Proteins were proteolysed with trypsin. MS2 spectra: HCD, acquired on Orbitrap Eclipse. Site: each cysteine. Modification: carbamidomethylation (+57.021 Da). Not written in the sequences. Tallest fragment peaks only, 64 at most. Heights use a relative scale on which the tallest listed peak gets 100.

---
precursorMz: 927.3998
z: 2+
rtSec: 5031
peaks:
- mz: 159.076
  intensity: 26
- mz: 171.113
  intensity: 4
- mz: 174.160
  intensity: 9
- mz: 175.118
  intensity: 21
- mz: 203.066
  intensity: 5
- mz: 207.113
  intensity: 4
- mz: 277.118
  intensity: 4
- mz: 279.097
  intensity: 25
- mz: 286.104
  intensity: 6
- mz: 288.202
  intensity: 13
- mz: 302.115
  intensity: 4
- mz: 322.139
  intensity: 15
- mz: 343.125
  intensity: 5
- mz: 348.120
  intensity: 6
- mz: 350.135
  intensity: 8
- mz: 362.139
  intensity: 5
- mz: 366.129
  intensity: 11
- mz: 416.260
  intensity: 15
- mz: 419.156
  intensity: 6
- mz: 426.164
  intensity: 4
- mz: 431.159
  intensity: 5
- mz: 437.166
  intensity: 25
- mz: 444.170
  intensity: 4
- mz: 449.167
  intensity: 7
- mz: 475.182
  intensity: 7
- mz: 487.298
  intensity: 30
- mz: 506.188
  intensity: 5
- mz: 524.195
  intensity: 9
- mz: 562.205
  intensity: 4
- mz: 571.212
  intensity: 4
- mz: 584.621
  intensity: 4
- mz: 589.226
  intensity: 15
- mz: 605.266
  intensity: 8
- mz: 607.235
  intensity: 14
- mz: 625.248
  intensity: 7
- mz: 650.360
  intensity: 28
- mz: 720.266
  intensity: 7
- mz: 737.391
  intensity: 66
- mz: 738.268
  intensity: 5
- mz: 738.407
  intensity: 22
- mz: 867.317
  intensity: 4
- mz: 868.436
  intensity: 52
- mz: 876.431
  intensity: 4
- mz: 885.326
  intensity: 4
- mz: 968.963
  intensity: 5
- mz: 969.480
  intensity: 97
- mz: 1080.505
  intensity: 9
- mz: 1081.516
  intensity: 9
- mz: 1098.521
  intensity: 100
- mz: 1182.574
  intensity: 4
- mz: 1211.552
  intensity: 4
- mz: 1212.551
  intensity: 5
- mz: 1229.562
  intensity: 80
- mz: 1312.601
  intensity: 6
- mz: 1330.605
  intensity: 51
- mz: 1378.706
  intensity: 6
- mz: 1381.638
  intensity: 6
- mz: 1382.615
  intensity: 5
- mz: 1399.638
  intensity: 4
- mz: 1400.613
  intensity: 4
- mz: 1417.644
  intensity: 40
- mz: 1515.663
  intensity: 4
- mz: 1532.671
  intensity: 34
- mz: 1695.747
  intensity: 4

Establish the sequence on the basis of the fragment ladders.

Precursor m/z 927.3998 at 2+ works out to 1852.785 Da neutral mass.

We read the y series from the C-terminus, starting from water plus a proton (19.018):
y1 175.118: +156.100 = R
y2 288.202: +113.084 = L/I
y3 416.260: +128.058 = Q
y4 487.298: +71.038 = A
y5 650.360: +163.062 = Y
y6 737.391: +87.031 = S
y7 868.436: +131.045 = M
y8 969.480: +101.044 = T
y9 1098.521: +129.041 = E
y10 1229.562: +131.041 = M
y11 1330.605: +101.043 = T
y12 1417.644: +87.039 = S
y13 1532.671: +115.027 = D
Beyond the last y ion, up to the whole peptide (MH+): 321.12 = a gap (residues unknown)

Starting from a proton (1.007), the b series reads from the N-terminus:
b2 159.076: +158.069 = tentatively A + S, or G + T, order unknown
b3 322.139: +163.063 = Y
b4 437.166: +115.027 = D
b5 524.195: +87.029 = S
b6 625.248: +101.053 = T
b8 885.326: +260.078 = tentatively E + M, order unknown

These steps get as far as <gap 158.069>YDSTMETMSYAQLR, leaving the gaps open. Mass does not tell L from I, so L stands for either.

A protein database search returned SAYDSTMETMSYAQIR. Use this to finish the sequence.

- SA: calculated 158.069, observed 158.069
The peptide's calculated mass is 1852.797 Da.

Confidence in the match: almost certain, 99%
Annotated peaks: b2 at 159.076; y1 at 175.118; DS internal at 203.066; YD internal at 279.097; y2 at 288.202; b3 at 322.139; YDS-H2O internal at 348.120; AYD internal at 350.135; TME internal at 362.139; YDS internal at 366.129; y3 at 416.260; b4-H2O at 419.156; b4 at 437.166; STME internal at 449.167; y4 at 487.298; b5-H2O at 506.188; b5 at 524.195; b6-H2O at 607.235; b6 at 625.248; y5 at 650.360; y6 at 737.391; b7-H2O at 738.268; b8-H2O at 867.317; y7 at 868.436; b8 at 885.326; y8 at 969.480; y9-H2O at 1080.505; y9-H2O 13C at 1081.516; y9 at 1098.521; y10-H2O at 1211.552; y10-H2O 13C at 1212.551; y10 at 1229.562; y11-H2O at 1312.601; y11 at 1330.605; y12-H2O at 1399.638; y12-NH3 at 1400.613; y12 at 1417.644; y13 at 1532.671